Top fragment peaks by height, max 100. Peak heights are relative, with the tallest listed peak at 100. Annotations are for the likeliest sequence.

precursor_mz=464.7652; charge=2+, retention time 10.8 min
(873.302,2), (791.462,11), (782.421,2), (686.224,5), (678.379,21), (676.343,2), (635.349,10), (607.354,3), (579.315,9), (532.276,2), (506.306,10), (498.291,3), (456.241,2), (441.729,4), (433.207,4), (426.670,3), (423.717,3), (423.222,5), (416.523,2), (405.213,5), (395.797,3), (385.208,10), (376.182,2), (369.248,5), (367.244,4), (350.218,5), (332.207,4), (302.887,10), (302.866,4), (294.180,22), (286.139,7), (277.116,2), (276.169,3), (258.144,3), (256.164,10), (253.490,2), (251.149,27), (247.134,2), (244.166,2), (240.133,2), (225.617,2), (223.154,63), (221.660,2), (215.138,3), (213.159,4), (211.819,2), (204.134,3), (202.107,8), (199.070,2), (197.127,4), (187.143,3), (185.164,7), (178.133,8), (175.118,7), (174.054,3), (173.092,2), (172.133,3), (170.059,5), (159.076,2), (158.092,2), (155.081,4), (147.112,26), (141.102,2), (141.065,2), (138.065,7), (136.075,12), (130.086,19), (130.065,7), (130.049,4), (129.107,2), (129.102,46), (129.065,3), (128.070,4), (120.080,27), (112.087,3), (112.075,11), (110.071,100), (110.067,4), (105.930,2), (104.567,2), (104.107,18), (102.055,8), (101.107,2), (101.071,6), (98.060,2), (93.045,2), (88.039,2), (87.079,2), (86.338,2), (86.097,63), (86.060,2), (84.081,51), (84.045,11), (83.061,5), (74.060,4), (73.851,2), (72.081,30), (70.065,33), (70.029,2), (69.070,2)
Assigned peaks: [(147.11, "y1"), (294.18, "y2"), (423.22, "y3"), (579.32, "y4"), (678.38, "y5"), (791.46, "y6"), (251.15, "b2"), (350.22, "b3"), (506.31, "b4"), (635.35, "b5"), (782.42, "b6"), (129.10, "y1-H2O"), (130.09, "y1-NH3"), (276.17, "y2-H2O"), (405.21, "y3-H2O"), (332.21, "b3-H2O"), (223.15, "a2"), (607.35, "a5"), (185.16, "internal IV-CO"), (213.16, "internal IV"), (256.16, "internal VK(fo)"), (258.14, "internal K(fo)E-CO"), (277.12, "internal EF"), (286.14, "internal K(fo)E"), (369.25, "internal IVK(fo)"), (385.21, "internal VK(fo)E"), (433.21, "internal K(fo)EF"), (498.29, "internal IVK(fo)E"), (532.28, "internal VK(fo)EF"), (72.08, "imm(V)"), (84.05, "imm(E-H2O)"), (84.08, "imm(K-NH3)"), (86.10, "imm(L/I)"), (101.11, "imm(K)"), (102.06, "imm(E)"), (110.07, "imm(H)"), (120.08, "imm(F)")]
What it could be: {"HIVK(fo)EFK": "fairly confident"}
Elemental formula: C44H69N11O11; Mass error: -2.1 ppm; Cleavages seen: 6 of 6; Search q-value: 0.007; Organism: Mus musculus; Observed mass: 927.516 Da; Stretches of unproven order: none

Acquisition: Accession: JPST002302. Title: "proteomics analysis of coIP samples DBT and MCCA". This sample is of Mus musculus origin. The sample: genotype: wild type; treatment: anti-DBT antibody pull-down. Proteolysis was carried out with trypsin. MS2 spectra: HCD, acquired on Q Exactive.